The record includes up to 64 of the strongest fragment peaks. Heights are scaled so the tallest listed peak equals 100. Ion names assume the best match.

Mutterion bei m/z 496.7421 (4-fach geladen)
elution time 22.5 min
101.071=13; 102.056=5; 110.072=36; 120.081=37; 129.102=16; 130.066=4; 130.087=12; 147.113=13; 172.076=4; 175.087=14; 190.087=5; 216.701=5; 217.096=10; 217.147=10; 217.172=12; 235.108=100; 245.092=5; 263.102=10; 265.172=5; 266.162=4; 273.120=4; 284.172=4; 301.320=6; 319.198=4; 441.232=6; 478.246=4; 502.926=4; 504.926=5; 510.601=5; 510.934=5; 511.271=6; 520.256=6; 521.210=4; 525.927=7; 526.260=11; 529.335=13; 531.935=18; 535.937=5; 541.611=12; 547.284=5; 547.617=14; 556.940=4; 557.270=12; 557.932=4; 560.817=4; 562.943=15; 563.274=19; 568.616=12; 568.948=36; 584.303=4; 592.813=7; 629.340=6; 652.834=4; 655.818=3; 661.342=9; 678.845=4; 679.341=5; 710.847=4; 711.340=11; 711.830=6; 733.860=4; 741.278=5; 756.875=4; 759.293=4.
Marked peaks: 101.071 imm(Q) | 110.072 imm(H) | 120.081 imm(F) | 129.102 y1-18 | 130.087 y1-17 | 147.113 y1 | 235.108 a2 | 245.092 b2-18 | 263.102 b2 | 266.162 y2-18 | 273.120 QSG internal | 284.172 y2 | 441.232 y11(3+) | 478.246 y4-17 | 502.926 y13(3+) | 531.935 y14(3+) | 560.817 y10-64(2+) | 584.303 y10-17(2+) | 592.813 y10(2+) | 629.340 y11-64(2+) | 652.834 y11-17(2+) | 661.342 y11(2+)
Sequence: DFQSGQHVM(ox)VRTSPNHK
How sure: good, 90%
PTMs: oxidation on M9
Calculated mass: 1982.9381 Da
Share of listed intensity explained: 49%
Bonds covered: 7 of 16

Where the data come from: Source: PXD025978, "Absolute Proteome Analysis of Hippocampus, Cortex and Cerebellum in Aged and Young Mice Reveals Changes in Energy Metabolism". Organism: Mus musculus. Conditions of this sample: strain: C57BL/10J; extract: SDS lysate, MED FASP LysC and trypsin digest. Protease: trypsin. The instrument in this experiment was Q Exactive HF; ions were fragmented by HCD.